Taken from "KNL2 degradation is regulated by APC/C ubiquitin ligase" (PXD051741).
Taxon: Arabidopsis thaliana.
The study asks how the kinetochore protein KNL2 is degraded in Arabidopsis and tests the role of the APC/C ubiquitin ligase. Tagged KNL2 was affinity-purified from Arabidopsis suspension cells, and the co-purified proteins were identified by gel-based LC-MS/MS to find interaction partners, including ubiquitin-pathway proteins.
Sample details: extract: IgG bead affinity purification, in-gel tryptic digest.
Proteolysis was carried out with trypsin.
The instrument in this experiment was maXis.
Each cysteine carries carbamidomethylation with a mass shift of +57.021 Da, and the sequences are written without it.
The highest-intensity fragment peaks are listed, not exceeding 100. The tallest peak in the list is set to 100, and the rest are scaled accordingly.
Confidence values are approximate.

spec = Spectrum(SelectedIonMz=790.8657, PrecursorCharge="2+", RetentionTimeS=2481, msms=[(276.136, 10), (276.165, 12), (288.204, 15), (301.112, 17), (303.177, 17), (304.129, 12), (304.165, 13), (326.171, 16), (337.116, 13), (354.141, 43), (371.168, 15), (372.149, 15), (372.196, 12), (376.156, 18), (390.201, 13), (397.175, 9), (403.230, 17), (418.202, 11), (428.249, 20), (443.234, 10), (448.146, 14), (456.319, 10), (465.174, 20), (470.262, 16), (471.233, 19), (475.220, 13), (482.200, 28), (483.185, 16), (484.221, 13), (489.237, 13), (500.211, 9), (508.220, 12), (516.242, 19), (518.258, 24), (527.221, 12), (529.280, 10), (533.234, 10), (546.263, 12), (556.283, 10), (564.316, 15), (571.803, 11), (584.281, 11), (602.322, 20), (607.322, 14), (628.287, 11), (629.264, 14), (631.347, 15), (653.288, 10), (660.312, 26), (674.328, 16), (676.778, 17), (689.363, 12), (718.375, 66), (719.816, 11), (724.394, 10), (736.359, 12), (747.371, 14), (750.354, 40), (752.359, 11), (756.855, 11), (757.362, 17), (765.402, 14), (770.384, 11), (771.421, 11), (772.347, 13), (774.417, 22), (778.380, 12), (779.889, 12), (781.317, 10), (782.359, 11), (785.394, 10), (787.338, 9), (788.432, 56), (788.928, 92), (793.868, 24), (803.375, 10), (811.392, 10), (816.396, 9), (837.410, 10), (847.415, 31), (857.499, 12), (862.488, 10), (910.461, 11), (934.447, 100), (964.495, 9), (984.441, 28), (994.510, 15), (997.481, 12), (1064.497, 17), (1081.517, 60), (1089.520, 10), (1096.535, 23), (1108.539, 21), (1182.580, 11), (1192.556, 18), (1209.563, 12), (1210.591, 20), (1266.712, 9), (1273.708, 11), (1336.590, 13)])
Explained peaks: 288.204 y2 +LR, 403.230 y3 +D, 518.258 y4 +D, 631.347 y5 +I, 718.375 y6 +S, 847.415 y7 +E, 934.447 y8 +S, 1081.517 y9 +F, 372.149 b3 +ENQ, 500.211 b4 +Q, 1064.497 y9-NH3, 1192.556 y10-NH3, 660.312 y11-H2O 2+, 354.141 b3-H2O, 482.200 b4-H2O, 483.185 b4-NH3, 629.264 b5-H2O, 371.168 internal NQQ
Top candidate: ENQQFSESIDDLR (prob. 99%)
Intensity explained: 30%
Bond coverage: 9 of 12
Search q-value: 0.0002
Measured neutral mass: 1579.717 Da